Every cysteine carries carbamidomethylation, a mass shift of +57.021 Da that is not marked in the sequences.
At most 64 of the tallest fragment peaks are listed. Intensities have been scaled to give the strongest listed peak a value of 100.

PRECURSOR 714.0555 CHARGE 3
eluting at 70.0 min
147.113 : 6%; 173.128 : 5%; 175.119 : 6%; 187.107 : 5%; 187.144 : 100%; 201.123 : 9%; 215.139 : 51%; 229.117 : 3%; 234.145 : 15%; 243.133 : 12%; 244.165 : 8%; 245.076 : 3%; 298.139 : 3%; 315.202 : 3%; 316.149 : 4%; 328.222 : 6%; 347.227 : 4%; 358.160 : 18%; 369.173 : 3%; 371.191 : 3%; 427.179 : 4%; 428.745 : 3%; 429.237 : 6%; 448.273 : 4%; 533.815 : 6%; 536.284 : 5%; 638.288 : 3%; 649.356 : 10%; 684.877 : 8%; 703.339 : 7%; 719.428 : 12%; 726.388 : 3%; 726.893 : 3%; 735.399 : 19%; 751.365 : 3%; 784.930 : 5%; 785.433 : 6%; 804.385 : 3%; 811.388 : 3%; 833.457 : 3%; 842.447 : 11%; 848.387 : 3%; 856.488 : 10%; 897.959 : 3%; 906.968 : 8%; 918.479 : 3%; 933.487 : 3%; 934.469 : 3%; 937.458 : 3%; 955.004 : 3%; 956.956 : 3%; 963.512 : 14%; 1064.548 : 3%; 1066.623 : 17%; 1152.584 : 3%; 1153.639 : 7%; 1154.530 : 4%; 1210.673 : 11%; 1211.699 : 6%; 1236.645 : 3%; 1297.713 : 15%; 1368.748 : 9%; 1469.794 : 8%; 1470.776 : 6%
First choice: TILEDVTASGSPIHGTLTISK
Probability correct: 99%
Other possibilities: none in contention
Modified residues: none; Chemical formula: C93H158N24O33; Monoisotopic mass: 2139.1423 Da; Precursor error: +1.1 ppm; Explained intensity: 78%; Cleavages seen: 15 of 20; Observed mass: 2139.145 Da; Order not fixed by the main ion series: T1-I2, G10-S11, P12-I13, G15-L17
Matched peaks: 147.11 [y1]; 234.15 [y2]; 347.23 [y3]; 448.27 [y4]; 719.43 [y7]; 856.49 [y8]; 428.75 [y8++]; 1066.62 [y10]; 533.82 [y10++]; 1210.67 [y12]; 1297.71 [y13]; 649.36 [y13++]; 1368.75 [y14]; 684.88 [y14++]; 1469.79 [y15]; 735.40 [y15++]; 784.93 [y16++]; 842.45 [y17++]; 906.97 [y18++]; 963.51 [y19++]; 215.14 [b2]; 328.22 [b3]; 726.39 [y15-H2O++]; 726.89 [y15-NH3++]; 897.96 [y18-H2O++]; 955.00 [y19-NH3++]; 187.14 [a2]; 173.13 [VT-CO internal]; 201.12 [VT internal]; 243.13 [LE internal]; 245.08 [ED internal]; 298.14 [DVT-H2O internal]; 316.15 [DVT internal]; 358.16 [LED internal]; 785.43 [y16++ iso1]

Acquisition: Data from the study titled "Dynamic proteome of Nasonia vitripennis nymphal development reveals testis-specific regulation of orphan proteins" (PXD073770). The sample under study is from Nasonia vitripennis. Digested with trypsin. Tandem mass spectra were obtained on Q Exactive HF.